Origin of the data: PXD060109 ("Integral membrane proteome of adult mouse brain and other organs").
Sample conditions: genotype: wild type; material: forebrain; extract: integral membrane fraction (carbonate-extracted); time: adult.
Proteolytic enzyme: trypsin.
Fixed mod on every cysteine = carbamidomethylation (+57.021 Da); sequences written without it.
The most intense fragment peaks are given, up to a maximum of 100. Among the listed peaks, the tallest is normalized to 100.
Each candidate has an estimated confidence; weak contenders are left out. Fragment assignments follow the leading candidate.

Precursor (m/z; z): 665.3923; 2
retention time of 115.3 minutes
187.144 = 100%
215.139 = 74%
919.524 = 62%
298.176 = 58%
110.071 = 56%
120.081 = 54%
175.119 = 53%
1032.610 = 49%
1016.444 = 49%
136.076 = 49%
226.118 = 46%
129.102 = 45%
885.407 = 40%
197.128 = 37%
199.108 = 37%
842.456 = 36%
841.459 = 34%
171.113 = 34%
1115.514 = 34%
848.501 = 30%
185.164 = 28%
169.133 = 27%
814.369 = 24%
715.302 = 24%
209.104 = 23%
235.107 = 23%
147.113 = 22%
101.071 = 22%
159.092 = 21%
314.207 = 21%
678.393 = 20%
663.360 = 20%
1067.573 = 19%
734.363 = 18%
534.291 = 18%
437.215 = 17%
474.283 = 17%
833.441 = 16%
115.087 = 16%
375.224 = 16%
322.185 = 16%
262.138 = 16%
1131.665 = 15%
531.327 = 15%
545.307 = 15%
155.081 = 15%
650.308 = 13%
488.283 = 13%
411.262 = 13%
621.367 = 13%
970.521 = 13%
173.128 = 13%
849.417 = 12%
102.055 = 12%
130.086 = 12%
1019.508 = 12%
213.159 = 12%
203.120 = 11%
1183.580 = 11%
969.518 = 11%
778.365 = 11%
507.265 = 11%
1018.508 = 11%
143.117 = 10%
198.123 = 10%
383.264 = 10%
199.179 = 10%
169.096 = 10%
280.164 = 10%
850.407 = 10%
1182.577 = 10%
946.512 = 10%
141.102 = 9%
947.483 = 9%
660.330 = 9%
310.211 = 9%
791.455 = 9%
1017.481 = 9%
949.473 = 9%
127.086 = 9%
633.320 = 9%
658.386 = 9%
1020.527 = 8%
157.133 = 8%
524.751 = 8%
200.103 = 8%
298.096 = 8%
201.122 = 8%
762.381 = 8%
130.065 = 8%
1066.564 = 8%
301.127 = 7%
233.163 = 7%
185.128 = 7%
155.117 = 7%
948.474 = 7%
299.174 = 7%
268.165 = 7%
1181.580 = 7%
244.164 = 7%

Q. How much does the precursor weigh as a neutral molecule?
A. 1328.770 Da, the result of (m/z minus 1.00728) times 2.

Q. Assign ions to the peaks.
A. 147.113 = y1 +K, 262.138 = y2 +D, 375.224 = y3 +I, 474.283 = y4 +V, 621.367 = y5 +F, 791.455 = y7 +GI, 848.501 = y8 +G, 919.524 = y9 +A, 1032.610 = y10 +I, 1131.665 = y11 +V, 199.108 = b2 +TP, 298.176 = b3 +V, 411.262 = b4 +I, 129.102 = y1-H2O, 130.086 = y1-NH3, 280.164 = b3-H2O, 171.113 = a2, 383.264 = a4, 299.174 = IAGG internal, 310.211 = PVI internal, 120.081 = F immonium

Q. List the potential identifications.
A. TPVIAGGIFVIDK
How sure: near certain
Further peaks fit a co-eluting peptide: DFPQYFAVVSR (2+), giving 175.119 = y1, 531.327 = y5, 678.393 = y6, 841.459 = y7, 969.518 = y8, 1066.564 = y9